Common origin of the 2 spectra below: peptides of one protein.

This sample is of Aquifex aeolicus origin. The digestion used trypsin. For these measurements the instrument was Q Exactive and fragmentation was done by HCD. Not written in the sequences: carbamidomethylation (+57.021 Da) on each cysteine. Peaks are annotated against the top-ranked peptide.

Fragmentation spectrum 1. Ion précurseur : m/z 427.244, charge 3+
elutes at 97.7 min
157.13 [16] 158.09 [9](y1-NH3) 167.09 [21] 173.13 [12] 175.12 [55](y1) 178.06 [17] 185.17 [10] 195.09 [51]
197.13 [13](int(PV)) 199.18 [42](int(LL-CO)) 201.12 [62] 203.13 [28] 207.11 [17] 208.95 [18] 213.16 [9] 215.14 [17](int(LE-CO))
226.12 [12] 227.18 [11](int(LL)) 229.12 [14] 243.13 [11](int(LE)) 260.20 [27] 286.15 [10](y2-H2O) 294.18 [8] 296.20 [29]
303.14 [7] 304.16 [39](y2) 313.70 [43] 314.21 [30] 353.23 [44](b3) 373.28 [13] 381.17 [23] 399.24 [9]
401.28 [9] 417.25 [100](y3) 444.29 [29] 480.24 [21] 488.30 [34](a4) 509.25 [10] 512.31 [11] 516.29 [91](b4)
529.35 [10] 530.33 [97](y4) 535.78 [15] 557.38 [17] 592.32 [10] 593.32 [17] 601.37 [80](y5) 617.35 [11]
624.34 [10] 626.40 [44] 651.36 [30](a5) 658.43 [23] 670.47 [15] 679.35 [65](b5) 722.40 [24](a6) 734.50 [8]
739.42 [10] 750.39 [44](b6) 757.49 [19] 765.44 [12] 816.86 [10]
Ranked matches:
#1 RPVYYALLER	0.99

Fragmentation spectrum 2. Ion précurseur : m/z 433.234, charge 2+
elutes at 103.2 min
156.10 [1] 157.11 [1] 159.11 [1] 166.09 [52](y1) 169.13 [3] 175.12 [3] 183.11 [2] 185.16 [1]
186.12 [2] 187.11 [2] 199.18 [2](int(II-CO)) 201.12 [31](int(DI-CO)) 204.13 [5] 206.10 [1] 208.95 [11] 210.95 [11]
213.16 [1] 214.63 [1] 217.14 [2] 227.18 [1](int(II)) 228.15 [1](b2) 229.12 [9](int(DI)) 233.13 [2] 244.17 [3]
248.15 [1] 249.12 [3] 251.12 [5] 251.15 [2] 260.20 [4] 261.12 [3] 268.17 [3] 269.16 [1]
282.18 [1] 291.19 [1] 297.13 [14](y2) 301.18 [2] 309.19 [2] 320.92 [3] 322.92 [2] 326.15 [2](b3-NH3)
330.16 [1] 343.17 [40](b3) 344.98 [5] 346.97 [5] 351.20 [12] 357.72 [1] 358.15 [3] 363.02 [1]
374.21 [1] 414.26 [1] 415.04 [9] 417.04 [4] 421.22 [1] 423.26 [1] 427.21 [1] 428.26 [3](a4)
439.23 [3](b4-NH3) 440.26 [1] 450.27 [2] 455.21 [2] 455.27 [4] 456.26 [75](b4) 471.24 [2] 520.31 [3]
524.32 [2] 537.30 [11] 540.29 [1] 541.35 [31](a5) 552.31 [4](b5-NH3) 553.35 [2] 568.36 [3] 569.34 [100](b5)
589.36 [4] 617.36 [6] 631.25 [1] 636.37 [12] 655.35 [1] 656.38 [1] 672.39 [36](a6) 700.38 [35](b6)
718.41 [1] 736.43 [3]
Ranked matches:
#1 RADIIMF	0.95

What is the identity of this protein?
Ketol-acid reductoisomerase (NADP(+)) (ilvC, O67289).

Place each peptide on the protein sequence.
RADIIMF (73-79), RPVYYALLER (298-307).

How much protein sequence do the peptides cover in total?
5% of the protein: 17 of 333 residues.